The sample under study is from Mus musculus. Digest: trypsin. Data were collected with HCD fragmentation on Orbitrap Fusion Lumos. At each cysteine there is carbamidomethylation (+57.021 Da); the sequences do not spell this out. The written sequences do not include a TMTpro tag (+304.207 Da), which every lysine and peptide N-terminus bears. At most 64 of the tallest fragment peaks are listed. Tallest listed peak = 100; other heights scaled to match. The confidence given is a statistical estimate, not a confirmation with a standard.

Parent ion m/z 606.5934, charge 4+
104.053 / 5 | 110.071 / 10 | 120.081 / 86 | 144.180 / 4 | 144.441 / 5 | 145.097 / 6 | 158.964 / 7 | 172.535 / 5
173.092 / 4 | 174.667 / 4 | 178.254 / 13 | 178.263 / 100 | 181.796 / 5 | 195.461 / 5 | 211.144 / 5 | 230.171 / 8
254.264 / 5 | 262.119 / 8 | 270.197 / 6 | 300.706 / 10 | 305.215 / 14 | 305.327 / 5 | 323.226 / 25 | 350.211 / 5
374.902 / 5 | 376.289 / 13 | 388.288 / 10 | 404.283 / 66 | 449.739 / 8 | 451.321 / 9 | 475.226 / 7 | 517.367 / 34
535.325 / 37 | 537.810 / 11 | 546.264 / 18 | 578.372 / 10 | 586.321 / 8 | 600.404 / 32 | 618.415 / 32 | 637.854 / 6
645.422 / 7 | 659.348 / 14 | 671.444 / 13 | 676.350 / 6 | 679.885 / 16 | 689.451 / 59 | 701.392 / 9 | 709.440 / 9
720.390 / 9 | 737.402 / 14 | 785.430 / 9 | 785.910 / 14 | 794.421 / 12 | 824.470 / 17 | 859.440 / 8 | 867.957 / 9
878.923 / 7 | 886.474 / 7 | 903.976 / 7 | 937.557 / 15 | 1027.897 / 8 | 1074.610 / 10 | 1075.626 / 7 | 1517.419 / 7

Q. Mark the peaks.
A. 451.32 y1 +K | 679.89 y9(2+) | 737.40 y10(2+) +D | 794.42 y11(2+) +N | 867.96 y12(2+) +F | 404.28 b1 +V | 517.37 b2 +I | 618.42 b3 +T | 689.45 b4 +A | 785.91 y11-NH3(2+) | 859.44 y12-NH3(2+) | 600.40 b3-H2O | 671.44 b4-H2O | 376.29 a1 | 145.10 internal TA-CO | 173.09 internal TA | 262.12 internal FN | 110.07 immonium H | 120.08 immonium F | 305.22 cleaved tag

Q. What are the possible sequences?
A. VITAFNDDLNHLDSLK (confidence 99%)

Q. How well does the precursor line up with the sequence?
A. Expected m/z 606.5911; deviation +3.8 ppm.

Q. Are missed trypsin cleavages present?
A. The peptide contains none.

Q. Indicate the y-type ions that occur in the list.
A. y1, y9, y10, y11 and y12.